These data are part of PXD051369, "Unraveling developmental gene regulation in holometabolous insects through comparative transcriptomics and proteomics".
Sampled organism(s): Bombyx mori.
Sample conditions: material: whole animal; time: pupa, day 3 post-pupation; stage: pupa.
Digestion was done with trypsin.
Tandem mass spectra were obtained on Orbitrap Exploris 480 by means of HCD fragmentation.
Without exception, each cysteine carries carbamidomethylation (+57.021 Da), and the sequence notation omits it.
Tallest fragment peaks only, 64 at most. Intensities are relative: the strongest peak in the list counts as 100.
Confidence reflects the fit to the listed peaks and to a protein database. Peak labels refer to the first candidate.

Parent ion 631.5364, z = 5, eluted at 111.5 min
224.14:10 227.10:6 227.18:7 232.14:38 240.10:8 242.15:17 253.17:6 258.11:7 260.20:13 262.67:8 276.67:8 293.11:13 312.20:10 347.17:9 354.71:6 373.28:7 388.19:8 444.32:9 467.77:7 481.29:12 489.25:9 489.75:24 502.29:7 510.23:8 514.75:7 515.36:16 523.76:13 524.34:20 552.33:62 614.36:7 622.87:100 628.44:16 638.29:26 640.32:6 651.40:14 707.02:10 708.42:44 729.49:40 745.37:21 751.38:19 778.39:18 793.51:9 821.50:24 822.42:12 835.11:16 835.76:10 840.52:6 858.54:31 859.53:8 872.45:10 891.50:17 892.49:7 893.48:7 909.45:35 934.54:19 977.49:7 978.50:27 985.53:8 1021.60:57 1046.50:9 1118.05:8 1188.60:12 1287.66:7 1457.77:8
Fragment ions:
232.14,y2
347.17,y3
510.23,y4
638.29,y6
751.38,y7
822.42,y8
909.45,y9
1046.50,y10
523.76,y10^2+
893.48,y16^2+
707.02,y19^3+
745.37,y20^3+
778.39,y21^3+
835.11,y23^3+
481.29,b4
552.33,b5
276.67,b5^2+
651.40,b6
708.42,b7
354.71,b7^2+
821.50,b8
514.75,y10-18^2+
253.17,b2-17
793.51,a8
227.18,IL internal
242.15,ALG internal
Leading candidate: LRPNAVGLVDAFDIRDEILHSALGAYDGR - 99%
PTMs: none; Calculated monoisotopic mass: 3152.6367 Da; Precursor mass error: +2.8 ppm; Share of listed intensity explained: 44%; Cleavages seen: 16 of 28; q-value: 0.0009; Protein's organism: Bombyx mori; Neutral mass: 3152.646 Da